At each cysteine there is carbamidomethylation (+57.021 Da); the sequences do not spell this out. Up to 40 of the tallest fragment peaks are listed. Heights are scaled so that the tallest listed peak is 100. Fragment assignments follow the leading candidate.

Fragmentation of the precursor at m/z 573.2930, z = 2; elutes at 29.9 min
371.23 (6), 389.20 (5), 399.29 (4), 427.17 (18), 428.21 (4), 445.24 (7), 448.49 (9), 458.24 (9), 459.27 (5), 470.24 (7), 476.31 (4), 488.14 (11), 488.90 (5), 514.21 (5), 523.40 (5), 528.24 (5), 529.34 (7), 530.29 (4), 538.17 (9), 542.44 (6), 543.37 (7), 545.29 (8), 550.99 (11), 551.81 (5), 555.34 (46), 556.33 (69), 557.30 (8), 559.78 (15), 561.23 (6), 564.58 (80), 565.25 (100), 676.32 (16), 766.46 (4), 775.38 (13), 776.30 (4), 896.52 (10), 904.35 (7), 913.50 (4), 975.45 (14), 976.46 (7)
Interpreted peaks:
| m/z | ion |
|---|---|
| 561.23 | y5 |
| 676.32 | y6 |
| 775.38 | y7 |
| 904.35 | y8 |
| 975.45 | y9 |
| 488.14 | y9 2+ |
| 538.17 | y10 2+ |
| 371.23 | b4 |
| 470.24 | b5 |
| 564.58 | precursor-H2O 2+ |
| 565.25 | precursor-NH3 2+ |
| 776.30 | y7 isotope |
| 976.46 | y9 isotope |
Sequence: AVAEVDLDSAR
How sure: 99%
Mods: none; Formula: C47H80N14O19; Monoisotopic mass: 1144.5724 Da; Precursor mass error: -0.8 ppm; Explained intensity: 49%; Cleavages seen: 6 of 10; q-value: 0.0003; Organism: Chlamydomonas reinhardtii; Neutral mass: 1144.571 Da

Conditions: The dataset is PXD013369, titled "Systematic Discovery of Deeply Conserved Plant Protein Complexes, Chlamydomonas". The sample was taken from Chlamydomonas reinhardtii. The sample: run type: fraction series; material: whole cells; fraction: 50. The digest was prepared with trypsin. Spectra were acquired by CID fragmentation. Fragments were measured at unit resolution, so match them within 0.5 m/z.